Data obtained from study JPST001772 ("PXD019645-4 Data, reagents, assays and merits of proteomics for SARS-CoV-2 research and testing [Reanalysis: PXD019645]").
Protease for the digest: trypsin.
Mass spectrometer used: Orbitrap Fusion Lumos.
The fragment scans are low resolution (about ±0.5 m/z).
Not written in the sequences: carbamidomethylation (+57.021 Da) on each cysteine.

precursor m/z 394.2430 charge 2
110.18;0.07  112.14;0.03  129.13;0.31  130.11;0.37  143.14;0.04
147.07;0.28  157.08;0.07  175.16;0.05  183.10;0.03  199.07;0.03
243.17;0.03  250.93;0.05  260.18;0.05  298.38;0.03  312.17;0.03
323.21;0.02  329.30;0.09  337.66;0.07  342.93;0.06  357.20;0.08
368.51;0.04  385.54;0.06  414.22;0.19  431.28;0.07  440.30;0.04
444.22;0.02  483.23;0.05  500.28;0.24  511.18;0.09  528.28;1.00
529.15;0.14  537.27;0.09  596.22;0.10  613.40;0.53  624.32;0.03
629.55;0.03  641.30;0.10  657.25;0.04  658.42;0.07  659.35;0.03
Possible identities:
#1 RSLGNIK (prob. 55%)
#2 RSIGNIK (prob. 40%)
The sequence fits with Ile and with Leu.
Precursor neutral mass: 786.471 Da
Fragment annotation (first sequence):
147.07  y1 +K
260.18  y2 +I
431.28  y4 +GN
357.20  b3 +RSL
414.22  b4 +G
528.28  b5 +N
641.30  b6 +I
130.11  y1-17
243.17  y2-17
511.18  b5-17
624.32  b6-17
129.13  a1
329.30  a3
500.28  a5
613.40  a6 or y6-18
529.15  b5 isotope